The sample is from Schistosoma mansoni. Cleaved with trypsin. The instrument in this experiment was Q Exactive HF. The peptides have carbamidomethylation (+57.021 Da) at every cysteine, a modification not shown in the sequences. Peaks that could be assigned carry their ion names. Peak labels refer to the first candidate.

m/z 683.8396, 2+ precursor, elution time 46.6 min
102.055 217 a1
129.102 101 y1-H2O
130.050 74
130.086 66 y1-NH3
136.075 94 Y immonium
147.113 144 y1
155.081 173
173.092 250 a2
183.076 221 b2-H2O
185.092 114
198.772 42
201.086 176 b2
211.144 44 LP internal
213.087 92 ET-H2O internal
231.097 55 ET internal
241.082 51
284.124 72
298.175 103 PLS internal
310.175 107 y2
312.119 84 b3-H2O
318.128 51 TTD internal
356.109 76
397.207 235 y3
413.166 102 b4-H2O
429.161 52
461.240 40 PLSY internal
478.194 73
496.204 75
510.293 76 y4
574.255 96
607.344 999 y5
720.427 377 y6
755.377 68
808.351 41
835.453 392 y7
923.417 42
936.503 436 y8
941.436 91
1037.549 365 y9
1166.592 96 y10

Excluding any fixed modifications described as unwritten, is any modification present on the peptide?
Negative.

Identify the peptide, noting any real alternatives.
{"EAETTDLPLSYK": "almost certain"}

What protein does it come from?
Ubx6(Yeast)-related (G4VBJ2), residues 55 to 66; it is shared, with other genes numbering 1.